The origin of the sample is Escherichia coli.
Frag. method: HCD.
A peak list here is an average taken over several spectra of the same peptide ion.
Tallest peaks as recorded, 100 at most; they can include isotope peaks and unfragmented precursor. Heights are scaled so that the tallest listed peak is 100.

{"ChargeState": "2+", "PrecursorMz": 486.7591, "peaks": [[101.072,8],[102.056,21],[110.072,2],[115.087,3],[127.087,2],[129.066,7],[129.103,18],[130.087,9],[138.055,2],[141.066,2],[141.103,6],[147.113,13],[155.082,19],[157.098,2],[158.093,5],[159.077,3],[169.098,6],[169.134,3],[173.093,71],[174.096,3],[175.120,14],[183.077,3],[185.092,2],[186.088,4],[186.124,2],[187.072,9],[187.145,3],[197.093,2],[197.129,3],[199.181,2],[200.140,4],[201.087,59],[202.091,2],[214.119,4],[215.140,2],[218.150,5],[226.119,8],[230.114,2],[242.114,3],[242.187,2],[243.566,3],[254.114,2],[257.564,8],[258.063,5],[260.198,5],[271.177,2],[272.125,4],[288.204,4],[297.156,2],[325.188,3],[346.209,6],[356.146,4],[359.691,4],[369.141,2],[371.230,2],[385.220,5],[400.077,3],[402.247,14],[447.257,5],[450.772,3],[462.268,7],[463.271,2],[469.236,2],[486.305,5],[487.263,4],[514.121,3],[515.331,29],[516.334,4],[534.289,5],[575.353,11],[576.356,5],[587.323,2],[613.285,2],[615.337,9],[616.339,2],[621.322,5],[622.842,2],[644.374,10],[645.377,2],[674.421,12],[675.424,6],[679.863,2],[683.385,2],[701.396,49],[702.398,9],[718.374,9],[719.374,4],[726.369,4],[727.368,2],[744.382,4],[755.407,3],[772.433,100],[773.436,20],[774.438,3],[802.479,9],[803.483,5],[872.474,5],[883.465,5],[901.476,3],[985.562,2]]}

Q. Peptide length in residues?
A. It has 9 residues.

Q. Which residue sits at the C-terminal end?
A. Arginine (R).

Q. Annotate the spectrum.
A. 175.120: y1, 288.204: y2, 402.247: y3, 515.331: y4, 644.374: y5, 701.396: y6, 772.433: y7, 901.476: y8, 201.087: b2, 272.125: b3, 158.093: y1-NH3, 271.177: y2-NH3, 385.220: y3-NH3, 683.385: y6-H2O, 755.407: y7-NH3, 883.465: y8-H2O, 183.077: b2-H2O, 254.114: b3-H2O, 173.093: a2, 101.072: int AG-CO, 129.066: int AG, 159.077: int GE-CO, 187.072: int GE, 102.056: imm E, 174.096: a2 iso1, 202.091: b2 iso1, 516.334: y4 iso1, 645.377: y5 iso1, 702.398: y6 iso1, 773.436: y7 iso1, 774.438: y7 iso2

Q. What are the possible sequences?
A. AEAGEINLR
ID confidence: 99%

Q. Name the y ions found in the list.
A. y1, y2, y3, y4, y5, y6, y7 and y8.

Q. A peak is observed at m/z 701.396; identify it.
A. It is y6 at m/z 701.396: the last 6 residues (GEINLR), charge 1+.

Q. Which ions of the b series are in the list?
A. b2 and b3.

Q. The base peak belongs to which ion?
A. The ion y7 gives the peak at m/z 772.433; it corresponds to the last 7 residues (AGEINLR), charge 1+.